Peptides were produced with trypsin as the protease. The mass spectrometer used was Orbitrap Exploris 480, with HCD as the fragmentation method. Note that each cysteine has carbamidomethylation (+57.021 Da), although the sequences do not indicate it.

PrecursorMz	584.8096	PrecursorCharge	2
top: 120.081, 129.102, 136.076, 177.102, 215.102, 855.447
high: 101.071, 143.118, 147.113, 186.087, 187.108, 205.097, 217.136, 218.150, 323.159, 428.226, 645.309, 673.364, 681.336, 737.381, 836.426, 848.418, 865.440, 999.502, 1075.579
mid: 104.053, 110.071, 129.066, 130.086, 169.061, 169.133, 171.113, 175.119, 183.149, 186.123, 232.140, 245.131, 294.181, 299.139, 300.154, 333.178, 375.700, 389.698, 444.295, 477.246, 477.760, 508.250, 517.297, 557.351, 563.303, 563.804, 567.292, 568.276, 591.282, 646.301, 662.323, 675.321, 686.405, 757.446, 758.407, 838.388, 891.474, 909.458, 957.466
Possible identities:
1) DVVPLHFEGR (0.50)
2) DVVPIHFEGR (0.50)
Mass alone cannot separate the I and L versions.
Marked peaks (first sequence):
  175.119 y1
  232.140 y2
  508.250 y4
  645.309 y5
  323.159 y5^2
  855.447 y7
  428.226 y7^2
  477.760 y8^2
  215.102 b2
  187.108 a2
  681.336 PLHFEG internal
  110.071 Imm-H
  120.081 Imm-F